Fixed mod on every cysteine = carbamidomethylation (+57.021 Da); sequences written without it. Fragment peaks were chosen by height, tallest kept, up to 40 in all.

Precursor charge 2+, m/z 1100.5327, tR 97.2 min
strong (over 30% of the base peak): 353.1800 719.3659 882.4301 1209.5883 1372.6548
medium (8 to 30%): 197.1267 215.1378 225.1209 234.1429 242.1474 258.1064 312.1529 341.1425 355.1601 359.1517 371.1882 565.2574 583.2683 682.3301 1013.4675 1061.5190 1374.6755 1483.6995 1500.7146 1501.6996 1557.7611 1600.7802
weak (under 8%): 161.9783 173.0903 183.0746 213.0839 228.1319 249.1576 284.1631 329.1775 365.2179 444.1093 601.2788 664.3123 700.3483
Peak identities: 365.2179 y3, 719.3659 y6, 882.4301 y7, 1013.4675 y8, 1209.5883 y10, 1372.6548 y11, 1500.7146 y12, 371.1882 b3, 601.2788 b5, 700.3483 b6, 1483.6995 y12-17, 225.1209 b2-18, 353.1800 b3-18, 583.2683 b5-18, 682.3301 b6-18, 215.1378 a2, 197.1267 internal PV, 228.1319 internal VQ, 242.1474 internal LQ, 258.1064 internal QE, 329.1775 internal TVQ, 341.1425 internal QET-18, 355.1601 internal PEQ, 359.1517 internal QET
Candidates:
#1 ELQETVQYPVMYPEQFAK	0.99
Modified residues: none
Molecular formula: C101H150N22O31S
Monoisotopic mass: 2199.0558 Da
Precursor mass error: -2.3 ppm
Backbone bonds with an ion: 9 of 17
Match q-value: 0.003
Precursor neutral mass: 2199.051 Da
Residues the ladder does not order: E1-Q3, E4-T5, P9-V10, P13-Q15, F16-K18

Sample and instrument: The peptides result from digestion with trypsin. Spectra from Q Exactive.